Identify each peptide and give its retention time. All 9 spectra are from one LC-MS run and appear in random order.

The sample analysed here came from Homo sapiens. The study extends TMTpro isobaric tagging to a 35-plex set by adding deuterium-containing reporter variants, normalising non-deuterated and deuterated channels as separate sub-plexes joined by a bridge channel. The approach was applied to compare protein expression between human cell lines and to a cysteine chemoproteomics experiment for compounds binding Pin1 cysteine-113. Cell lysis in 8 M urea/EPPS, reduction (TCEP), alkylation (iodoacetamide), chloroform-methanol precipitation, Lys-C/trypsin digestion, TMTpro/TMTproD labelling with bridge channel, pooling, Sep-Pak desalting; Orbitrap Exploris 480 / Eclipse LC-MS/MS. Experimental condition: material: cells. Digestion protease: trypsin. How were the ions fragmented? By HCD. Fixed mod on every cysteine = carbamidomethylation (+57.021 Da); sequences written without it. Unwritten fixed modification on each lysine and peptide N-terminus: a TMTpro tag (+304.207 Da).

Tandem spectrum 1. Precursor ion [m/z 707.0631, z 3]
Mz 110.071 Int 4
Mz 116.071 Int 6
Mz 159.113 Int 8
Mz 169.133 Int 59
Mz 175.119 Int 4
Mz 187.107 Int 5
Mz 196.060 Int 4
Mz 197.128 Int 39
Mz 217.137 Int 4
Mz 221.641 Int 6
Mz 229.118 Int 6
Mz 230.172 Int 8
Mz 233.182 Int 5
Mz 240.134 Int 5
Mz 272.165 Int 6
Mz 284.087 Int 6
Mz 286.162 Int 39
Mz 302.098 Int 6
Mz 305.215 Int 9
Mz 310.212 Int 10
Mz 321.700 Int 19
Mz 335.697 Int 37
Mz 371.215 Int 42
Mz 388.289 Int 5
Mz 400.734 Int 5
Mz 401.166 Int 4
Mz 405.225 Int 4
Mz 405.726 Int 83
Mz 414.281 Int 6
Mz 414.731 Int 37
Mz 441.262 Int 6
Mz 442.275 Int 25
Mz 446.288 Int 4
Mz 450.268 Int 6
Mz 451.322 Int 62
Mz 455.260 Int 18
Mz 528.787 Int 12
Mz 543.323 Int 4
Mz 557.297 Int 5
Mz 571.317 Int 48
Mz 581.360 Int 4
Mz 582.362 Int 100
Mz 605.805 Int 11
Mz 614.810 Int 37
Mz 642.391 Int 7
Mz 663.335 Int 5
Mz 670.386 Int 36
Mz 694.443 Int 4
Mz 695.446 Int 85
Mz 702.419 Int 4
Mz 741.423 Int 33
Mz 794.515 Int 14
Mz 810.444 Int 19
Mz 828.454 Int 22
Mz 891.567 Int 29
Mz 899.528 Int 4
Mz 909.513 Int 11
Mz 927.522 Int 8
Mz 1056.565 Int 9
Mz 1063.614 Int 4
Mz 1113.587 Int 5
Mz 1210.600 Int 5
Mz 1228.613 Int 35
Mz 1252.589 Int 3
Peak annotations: imm. H = 110.07, internal SV-CO = 159.11, internal PV-CO = 169.13, internal SV = 187.11, internal PV = 197.13, b1(2+) = 221.64, internal EV = 229.12, internal EGD-H2O = 284.09, b2(2+) = 286.16, internal EGD = 302.10, cleaved tag = 305.22, internal PVI = 310.21, b3(2+) = 335.70, b4(2+) = 371.22, internal VEGD = 401.17, b5-H2O(2+) = 405.73, a1 = 414.28, b5(2+) = 414.73, b1 = 442.28, y5(2+) = 446.29, y1 = 451.32, b6-H2O(2+) = 455.26, b7(2+) = 528.79, a2 = 543.32, b8(2+) = 557.30, b2 = 571.32, y2 = 582.36, b9-H2O(2+) = 605.81, b9(2+) = 614.81, a3 = 642.39, b10(2+) = 663.34, b3 = 670.39, y3 = 695.45, b4 = 741.42, y4 = 794.52, b5-H2O = 810.44, b5 = 828.45, y5 = 891.57, a6 = 899.53, b6-H2O = 909.51, b6 = 927.52, b7 = 1056.57, y7 = 1063.61, b8 = 1113.59, b9-H2O = 1210.60, b9 = 1228.61
Peptide matches:
  HEVASVEGDPVIMK | 0.99
tR = 44.9 min

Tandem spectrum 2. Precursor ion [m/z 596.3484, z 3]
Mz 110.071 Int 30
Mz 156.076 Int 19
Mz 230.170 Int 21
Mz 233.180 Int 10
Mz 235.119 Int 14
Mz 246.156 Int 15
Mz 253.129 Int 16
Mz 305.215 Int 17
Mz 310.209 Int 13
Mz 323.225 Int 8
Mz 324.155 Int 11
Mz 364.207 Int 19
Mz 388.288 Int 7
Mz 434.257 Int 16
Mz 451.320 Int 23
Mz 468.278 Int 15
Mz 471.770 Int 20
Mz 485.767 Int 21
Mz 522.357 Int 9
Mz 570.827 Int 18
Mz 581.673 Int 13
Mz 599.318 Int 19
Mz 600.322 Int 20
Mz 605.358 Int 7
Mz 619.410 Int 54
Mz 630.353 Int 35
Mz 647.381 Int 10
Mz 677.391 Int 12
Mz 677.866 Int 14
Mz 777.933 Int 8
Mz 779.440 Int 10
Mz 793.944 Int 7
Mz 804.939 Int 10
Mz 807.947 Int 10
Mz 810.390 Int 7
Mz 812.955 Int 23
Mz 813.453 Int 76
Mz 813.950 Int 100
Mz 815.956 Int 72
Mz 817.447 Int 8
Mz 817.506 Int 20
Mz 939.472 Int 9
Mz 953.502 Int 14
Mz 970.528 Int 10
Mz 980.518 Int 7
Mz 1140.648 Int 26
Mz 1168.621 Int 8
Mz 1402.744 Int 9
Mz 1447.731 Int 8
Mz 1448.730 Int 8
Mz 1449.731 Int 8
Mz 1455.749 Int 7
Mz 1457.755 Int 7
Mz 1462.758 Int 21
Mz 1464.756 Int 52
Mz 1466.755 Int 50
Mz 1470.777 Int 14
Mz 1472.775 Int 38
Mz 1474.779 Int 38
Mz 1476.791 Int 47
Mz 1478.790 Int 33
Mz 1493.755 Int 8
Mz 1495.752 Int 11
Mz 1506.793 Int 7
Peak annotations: cleaved tag = 305.22, y3(2+) = 310.21, internal PPE = 324.16, b4-NH3(2+) = 364.21, b1 = 434.26, y1 = 451.32, b6(2+) = 485.77, y2 = 522.36, y8(2+) = 570.83, y3 = 619.41, b3-NH3 = 630.35, b3 = 647.38, y10(2+) = 677.39, y5 = 817.51, b6-NH3 = 953.50, b6 = 970.53, y8 = 1140.65, b8 = 1168.62
Peptide matches:
  EGRPPEPTPAK | 0.99
tR = 16.4 min

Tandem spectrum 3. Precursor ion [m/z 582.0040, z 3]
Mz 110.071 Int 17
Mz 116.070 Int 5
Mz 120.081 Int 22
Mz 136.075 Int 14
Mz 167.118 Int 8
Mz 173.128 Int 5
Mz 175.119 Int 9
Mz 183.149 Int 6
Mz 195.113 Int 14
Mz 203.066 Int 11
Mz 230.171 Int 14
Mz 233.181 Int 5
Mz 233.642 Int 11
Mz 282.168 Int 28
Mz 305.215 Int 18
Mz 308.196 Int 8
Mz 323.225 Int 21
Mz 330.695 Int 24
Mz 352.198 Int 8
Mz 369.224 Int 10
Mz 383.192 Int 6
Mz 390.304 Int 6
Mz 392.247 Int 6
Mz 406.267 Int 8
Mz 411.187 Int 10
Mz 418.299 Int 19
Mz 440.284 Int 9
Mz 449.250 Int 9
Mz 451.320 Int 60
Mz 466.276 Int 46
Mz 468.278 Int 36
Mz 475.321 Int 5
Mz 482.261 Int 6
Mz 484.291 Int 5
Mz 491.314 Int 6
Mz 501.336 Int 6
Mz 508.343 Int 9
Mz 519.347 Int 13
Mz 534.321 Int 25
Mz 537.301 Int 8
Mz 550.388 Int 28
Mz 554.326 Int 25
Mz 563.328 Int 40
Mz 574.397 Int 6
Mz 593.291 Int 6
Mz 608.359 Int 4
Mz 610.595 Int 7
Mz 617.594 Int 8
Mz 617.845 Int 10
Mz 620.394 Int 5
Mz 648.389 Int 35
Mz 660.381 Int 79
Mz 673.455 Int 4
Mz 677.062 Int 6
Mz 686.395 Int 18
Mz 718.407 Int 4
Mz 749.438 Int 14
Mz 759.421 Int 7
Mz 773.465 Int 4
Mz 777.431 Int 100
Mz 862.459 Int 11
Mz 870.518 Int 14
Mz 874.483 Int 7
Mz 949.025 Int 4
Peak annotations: internal PP-CO = 167.12, y1 = 175.12, internal PP = 195.11, y4(2+) = 233.64, y5(2+) = 282.17, cleaved tag = 305.22, internal PPL = 308.20, y6(2+) = 330.70, y3-NH3 = 352.20, y3 = 369.22, a1 = 390.30, b1 = 418.30, y4-NH3 = 449.25, y4 = 466.28, y9(2+) = 484.29, b2-H2O = 501.34, b2 = 519.35, y5 = 563.33, a3 = 620.39, b3 = 648.39, y6 = 660.38, a4 = 749.44, b4-H2O = 759.42, y7 = 773.47, b4 = 777.43, y8 = 870.52, b5 = 874.48
Peptide matches:
  LTEEPPLPPPPPR | 0.99
tR = 52.3 min

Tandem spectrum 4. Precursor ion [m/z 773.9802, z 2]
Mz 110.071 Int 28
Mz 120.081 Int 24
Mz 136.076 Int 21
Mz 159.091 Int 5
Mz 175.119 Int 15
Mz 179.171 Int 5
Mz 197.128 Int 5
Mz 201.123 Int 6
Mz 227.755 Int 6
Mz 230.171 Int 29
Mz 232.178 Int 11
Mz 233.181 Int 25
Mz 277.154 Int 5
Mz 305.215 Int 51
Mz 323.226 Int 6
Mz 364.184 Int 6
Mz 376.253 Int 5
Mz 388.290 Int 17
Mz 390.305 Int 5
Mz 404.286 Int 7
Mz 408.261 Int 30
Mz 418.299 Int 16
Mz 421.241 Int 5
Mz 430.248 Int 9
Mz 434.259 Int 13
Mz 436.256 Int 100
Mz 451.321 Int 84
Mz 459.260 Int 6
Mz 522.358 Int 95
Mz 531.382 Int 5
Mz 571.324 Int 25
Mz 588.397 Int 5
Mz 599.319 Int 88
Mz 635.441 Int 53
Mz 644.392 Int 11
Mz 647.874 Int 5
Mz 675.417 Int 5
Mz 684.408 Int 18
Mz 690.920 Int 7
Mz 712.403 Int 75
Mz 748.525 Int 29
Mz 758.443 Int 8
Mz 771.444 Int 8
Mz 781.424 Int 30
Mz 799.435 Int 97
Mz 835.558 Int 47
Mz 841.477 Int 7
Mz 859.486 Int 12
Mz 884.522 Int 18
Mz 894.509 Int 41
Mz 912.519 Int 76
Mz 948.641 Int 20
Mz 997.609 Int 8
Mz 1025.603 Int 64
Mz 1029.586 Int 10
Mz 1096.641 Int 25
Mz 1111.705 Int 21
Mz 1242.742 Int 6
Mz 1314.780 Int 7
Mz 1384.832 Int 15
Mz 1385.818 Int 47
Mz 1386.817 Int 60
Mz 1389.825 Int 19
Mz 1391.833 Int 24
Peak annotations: imm. Y = 136.08, internal LS = 201.12, internal YL = 277.15, cleaved tag = 305.22, internal YLS = 364.18, a1 = 408.26, b1 = 436.26, y1 = 451.32, y2 = 522.36, a2 = 571.32, b2 = 599.32, y3 = 635.44, a3 = 684.41, b3 = 712.40, y4 = 748.53, a4 = 771.44, b4-H2O = 781.42, b4 = 799.44, y5 = 835.56, a5 = 884.52, b5-H2O = 894.51, b5 = 912.52, y6 = 948.64, a6 = 997.61, b6 = 1025.60, b7 = 1096.64, y7 = 1111.71
Peptide matches:
  MYLSLIAK | 0.99
tR = 84.3 min

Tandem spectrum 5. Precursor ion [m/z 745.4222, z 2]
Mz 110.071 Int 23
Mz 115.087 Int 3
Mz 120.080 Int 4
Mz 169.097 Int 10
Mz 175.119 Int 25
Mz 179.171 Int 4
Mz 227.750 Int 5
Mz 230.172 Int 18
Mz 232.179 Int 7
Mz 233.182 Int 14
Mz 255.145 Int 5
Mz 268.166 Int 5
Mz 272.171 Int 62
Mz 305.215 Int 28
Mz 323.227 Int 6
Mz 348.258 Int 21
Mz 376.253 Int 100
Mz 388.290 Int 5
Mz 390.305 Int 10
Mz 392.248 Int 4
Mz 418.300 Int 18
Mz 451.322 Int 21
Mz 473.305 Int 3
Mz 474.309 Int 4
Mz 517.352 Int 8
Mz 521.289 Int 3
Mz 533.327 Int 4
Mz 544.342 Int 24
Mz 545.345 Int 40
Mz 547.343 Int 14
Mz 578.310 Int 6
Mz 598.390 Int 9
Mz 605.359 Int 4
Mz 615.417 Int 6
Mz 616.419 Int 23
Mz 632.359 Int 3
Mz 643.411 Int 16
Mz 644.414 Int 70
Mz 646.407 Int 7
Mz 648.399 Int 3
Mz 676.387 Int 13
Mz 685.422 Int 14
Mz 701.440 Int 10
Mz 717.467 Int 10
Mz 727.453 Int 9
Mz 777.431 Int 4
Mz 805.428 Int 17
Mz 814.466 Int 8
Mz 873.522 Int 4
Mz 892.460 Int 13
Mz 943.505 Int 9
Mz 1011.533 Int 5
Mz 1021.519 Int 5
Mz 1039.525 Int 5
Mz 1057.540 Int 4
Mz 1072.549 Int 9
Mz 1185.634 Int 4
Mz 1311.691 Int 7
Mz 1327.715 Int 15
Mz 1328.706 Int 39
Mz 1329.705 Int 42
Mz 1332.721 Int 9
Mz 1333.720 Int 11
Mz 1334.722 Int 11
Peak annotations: imm. F = 120.08, cleaved tag = 305.22, a1 = 390.31, b1 = 418.30, y1 = 451.32, b2 = 547.34, y2 = 598.39, b3 = 676.39, y3 = 685.42, a4 = 777.43, b4 = 805.43, y4 = 814.47, b5 = 892.46, y5 = 943.51, a6 = 1011.53, b6-H2O = 1021.52, b6 = 1039.53, y6 = 1072.55
Peptide matches:
  LEEESFK | 0.99
tR = 41.1 min

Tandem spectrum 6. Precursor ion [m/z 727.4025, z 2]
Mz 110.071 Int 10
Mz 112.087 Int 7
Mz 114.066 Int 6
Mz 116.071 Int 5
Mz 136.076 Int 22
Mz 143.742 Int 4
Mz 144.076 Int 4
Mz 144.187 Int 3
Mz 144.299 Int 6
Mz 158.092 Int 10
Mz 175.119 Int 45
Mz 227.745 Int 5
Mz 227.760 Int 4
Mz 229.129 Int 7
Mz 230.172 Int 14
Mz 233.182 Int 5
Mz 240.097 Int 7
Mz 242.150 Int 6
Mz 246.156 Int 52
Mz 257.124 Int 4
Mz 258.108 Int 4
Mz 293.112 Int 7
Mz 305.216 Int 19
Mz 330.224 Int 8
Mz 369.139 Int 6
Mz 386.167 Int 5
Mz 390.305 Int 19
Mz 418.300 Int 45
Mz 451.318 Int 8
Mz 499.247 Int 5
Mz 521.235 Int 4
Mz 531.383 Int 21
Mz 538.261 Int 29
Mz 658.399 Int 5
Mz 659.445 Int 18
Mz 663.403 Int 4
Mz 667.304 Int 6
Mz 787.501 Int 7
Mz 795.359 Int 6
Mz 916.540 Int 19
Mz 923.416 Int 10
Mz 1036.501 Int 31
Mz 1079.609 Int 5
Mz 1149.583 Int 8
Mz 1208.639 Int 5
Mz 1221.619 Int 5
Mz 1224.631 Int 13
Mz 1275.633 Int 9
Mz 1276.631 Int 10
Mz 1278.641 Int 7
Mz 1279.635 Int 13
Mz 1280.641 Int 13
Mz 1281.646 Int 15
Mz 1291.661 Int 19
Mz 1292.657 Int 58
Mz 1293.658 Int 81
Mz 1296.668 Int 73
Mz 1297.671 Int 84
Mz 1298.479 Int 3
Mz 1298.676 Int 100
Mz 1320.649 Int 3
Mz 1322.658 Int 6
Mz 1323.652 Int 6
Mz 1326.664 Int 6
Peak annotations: imm. R-NH3 = 112.09, imm. Y = 136.08, y1-NH3 = 158.09, y1 = 175.12, y2-NH3 = 229.13, y2 = 246.16, cleaved tag = 305.22, internal QQE = 386.17, a1 = 390.31, b1 = 418.30, internal IQQE = 499.25, y4-NH3 = 521.24, b2 = 531.38, y4 = 538.26, b3 = 659.45, y5 = 667.30, b4 = 787.50, y6 = 795.36, b5 = 916.54, y7 = 923.42, y8 = 1036.50, b6 = 1079.61, b7 = 1208.64
Peptide matches:
  IIQQEYEAR | 0.99
tR = 28.5 min

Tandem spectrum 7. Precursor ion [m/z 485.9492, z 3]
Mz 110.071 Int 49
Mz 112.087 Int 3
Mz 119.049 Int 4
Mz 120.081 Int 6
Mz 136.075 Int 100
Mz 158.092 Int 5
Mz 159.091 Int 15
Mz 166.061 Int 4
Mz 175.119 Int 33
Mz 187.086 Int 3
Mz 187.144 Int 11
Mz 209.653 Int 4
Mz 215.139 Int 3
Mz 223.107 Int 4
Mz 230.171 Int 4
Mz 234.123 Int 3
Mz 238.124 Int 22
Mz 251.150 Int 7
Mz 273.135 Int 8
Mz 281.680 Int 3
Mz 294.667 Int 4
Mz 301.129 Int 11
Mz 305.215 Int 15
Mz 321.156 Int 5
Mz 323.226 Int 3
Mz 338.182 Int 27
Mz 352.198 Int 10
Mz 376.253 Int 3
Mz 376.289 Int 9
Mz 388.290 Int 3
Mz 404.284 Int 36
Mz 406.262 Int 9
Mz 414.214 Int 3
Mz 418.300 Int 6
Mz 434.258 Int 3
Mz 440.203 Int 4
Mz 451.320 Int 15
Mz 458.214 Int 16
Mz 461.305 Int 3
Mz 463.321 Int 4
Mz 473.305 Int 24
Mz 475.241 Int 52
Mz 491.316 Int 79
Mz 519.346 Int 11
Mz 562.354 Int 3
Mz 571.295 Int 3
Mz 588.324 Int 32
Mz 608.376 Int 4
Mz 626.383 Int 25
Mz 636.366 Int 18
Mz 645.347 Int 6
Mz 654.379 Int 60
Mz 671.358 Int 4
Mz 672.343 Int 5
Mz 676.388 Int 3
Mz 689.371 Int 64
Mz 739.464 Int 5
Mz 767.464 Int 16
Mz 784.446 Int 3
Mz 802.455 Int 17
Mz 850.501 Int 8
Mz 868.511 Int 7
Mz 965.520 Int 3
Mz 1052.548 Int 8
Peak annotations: imm. H = 110.07, imm. R-NH3 = 112.09, imm. Y = 136.08, y1-NH3 = 158.09, y1 = 175.12, internal LT-CO = 187.14, internal LT = 215.14, y3(2+) = 238.12, internal IH = 251.15, internal HY-CO = 273.14, y4(2+) = 294.67, internal HY = 301.13, cleaved tag = 305.22, y2-NH3 = 321.16, y2 = 338.18, internal TIH = 352.20, a1 = 376.29, b1 = 404.28, internal IHY = 414.21, y3-NH3 = 458.21, a2 = 463.32, b2-H2O = 473.31, y3 = 475.24, b2 = 491.32, y4-NH3 = 571.30, y4 = 588.32, a3 = 626.38, b3-H2O = 636.37, b3 = 654.38, y5-H2O = 671.36, y5-NH3 = 672.34, y5 = 689.37, a4 = 739.46, b4 = 767.46, y6-H2O = 784.45, y6 = 802.46, b5-H2O = 850.50, b5 = 868.51, y7 = 965.52, y8 = 1052.55
Peptide matches:
  VSYLTIHYR | 0.99
tR = 43.6 min

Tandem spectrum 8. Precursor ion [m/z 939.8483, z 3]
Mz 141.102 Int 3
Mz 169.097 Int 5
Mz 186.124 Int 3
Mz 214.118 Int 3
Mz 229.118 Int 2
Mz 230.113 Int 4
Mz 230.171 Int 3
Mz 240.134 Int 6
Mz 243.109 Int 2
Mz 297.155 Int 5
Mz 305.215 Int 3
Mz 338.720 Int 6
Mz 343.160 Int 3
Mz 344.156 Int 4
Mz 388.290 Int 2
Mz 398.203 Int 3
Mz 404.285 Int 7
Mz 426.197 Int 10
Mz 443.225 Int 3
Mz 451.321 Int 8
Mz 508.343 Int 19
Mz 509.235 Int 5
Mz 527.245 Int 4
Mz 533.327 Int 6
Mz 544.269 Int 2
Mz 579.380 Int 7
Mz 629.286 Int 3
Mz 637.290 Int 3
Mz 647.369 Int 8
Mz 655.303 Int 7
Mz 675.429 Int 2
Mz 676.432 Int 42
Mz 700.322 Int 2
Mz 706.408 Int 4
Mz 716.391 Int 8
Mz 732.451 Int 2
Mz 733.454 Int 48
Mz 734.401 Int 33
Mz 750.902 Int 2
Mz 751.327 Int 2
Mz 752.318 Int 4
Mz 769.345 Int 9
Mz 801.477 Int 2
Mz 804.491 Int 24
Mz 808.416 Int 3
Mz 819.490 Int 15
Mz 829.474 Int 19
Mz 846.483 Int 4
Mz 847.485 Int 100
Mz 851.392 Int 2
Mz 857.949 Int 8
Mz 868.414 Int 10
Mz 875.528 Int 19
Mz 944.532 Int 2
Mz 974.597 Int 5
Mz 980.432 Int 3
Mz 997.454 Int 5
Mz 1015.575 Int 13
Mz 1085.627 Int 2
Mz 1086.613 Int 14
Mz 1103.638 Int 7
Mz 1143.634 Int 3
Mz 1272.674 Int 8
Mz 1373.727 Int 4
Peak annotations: internal PA-CO = 141.10, internal PA = 169.10, internal NV-CO = 186.12, internal NV = 214.12, internal VE = 229.12, internal TQ = 230.11, internal PAA = 240.13, internal QN = 243.11, internal PAAG = 297.16, cleaved tag = 305.22, y4(2+) = 338.72, internal NVE = 343.16, internal TQN = 344.16, b1 = 404.29, internal PAAGE = 426.20, internal TQNV = 443.23, y1 = 451.32, y2 = 508.34, internal PAAGET = 527.25, b2 = 533.33, y3 = 579.38, b3 = 647.37, y4 = 676.43, a4 = 706.41, b4-H2O = 716.39, y5 = 733.45, b4 = 734.40, y6 = 804.49, a5 = 819.49, b5-H2O = 829.47, b5 = 847.49, y15-NH3(2+) = 857.95, y7 = 875.53, b6 = 944.53, y8 = 974.60, b7 = 1015.58, y9-H2O = 1085.63, b8 = 1086.61, y9 = 1103.64, b9 = 1143.63, b10 = 1272.67, b11 = 1373.73
Peptide matches:
  VENSIPAAGETQNVEVAAGPAGK | 0.99
tR = 53.0 min

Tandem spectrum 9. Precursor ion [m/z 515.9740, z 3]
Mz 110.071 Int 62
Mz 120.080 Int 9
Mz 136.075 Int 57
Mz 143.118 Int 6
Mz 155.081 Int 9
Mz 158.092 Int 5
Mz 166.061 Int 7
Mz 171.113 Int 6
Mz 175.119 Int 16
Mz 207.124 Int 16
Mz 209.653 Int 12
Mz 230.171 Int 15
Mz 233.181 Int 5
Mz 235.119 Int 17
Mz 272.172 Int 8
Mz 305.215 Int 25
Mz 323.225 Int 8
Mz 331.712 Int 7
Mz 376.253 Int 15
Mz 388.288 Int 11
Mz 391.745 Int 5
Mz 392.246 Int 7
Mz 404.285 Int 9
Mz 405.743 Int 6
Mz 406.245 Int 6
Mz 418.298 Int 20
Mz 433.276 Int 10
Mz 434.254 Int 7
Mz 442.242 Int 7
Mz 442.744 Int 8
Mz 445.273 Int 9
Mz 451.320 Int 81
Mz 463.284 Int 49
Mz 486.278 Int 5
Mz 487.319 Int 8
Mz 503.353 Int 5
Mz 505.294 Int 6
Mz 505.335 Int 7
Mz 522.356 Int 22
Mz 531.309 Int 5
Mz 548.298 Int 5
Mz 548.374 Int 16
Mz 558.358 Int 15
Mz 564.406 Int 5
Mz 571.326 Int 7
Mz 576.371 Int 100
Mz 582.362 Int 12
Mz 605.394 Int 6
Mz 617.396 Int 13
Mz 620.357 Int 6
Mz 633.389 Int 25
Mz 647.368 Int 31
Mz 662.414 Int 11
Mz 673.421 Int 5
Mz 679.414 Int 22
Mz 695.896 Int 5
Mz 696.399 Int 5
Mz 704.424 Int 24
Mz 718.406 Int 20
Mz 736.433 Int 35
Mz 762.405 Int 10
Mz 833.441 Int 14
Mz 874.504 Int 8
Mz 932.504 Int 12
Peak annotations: imm. H = 110.07, internal GP = 155.08, internal PH-CO = 207.12, internal PH = 235.12, cleaved tag = 305.22, b1 = 376.25, b5(2+) = 405.74, b6(2+) = 434.25, b2-H2O = 445.27, y1 = 451.32, b2 = 463.28, b8(2+) = 548.30, a3 = 548.37, b3-H2O = 558.36, b3 = 576.37, y2 = 582.36, b4 = 673.42, y3 = 679.41, y4 = 736.43
Peptide matches:
  ASLPHGPMK | 0.99
tR = 29.8 min